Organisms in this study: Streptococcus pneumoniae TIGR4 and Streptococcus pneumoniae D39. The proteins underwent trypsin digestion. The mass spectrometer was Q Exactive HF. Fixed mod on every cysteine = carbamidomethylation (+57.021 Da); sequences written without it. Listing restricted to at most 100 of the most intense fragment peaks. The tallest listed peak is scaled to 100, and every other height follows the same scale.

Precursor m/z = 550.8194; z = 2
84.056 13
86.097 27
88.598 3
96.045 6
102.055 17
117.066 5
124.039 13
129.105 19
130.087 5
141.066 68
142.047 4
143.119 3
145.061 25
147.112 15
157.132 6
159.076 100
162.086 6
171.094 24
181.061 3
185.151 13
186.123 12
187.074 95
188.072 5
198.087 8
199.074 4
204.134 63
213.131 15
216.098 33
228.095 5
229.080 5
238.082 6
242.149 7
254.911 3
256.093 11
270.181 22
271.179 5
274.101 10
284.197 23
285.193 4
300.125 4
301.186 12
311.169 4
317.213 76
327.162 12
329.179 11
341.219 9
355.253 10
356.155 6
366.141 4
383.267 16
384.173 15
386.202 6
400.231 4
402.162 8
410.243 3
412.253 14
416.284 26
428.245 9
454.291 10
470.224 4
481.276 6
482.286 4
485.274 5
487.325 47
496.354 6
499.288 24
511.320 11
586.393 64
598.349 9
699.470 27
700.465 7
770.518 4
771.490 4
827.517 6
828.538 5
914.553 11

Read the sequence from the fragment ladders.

The precursor m/z of 550.8194 at charge 2+ translates to a neutral mass of 1099.624 Da.

Reading from the C-terminal end, the y series starts at water plus a proton (19.018):
y1 147.112: +128.094 = K
y2 204.134: +57.022 = G
y3 317.213: +113.079 = L/I
y4 416.284: +99.071 = V
y5 487.325: +71.041 = A
y6 586.393: +99.068 = V
y7 699.470: +113.077 = L/I
y8 770.518: +71.048 = A
y10 914.553: +144.035 = a gap that may be G + S (this step gives no order)
Whole peptide (MH+) minus the last y ion: 186.08 = a gap that may be W, or A + D, or E + G (this step gives no order)

In the b series, reading runs from the N-terminus and begins at a proton (1.007):
b ion 187.074: +186.067 = a gap that may be W, or A + D, or E + G (this step gives no order)
b ion 274.101: +87.027 = S
b ion 402.162: +128.061 = a gap that may be Q, or A + G (this step gives no order)

From b 274.101, y 770.518 and the neutral mass: 57.02 = G

Reading, N- to C-terminus: [186.067]SGALVAVLGK (unresolved stretches are given as masses). I and L are not distinguished.

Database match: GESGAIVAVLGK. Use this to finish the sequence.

186.067: GE, 186.064 by calculation
Peptide mass: 1099.624 Da (calculated).

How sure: secure
Fragment assignments:
| m/z | ion |
|---|---|
| 86.10 | immonium L/I |
| 102.06 | immonium E |
| 117.07 | internal SG-CO |
| 130.09 | y1-NH3 |
| 145.06 | internal SG |
| 147.11 | y1 |
| 159.08 | a2 |
| 186.12 | y2-H2O |
| 187.07 | b2 |
| 198.09 | internal SGA-H2O |
| 204.13 | y2 |
| 216.10 | internal SGA |
| 242.15 | internal GAI |
| 256.09 | b3-H2O |
| 270.18 | internal VAV |
| 274.10 | b3 |
| 284.20 | internal AIV |
| 317.21 | y3 |
| 329.18 | internal SGAI |
| 341.22 | internal GAIV |
| 383.27 | internal IVAV |
| 402.16 | b5 |
| 416.28 | y4 |
| 487.33 | y5 |
| 586.39 | y6 |
| 699.47 | y7 |
| 770.52 | y8 |
| 914.55 | y10 |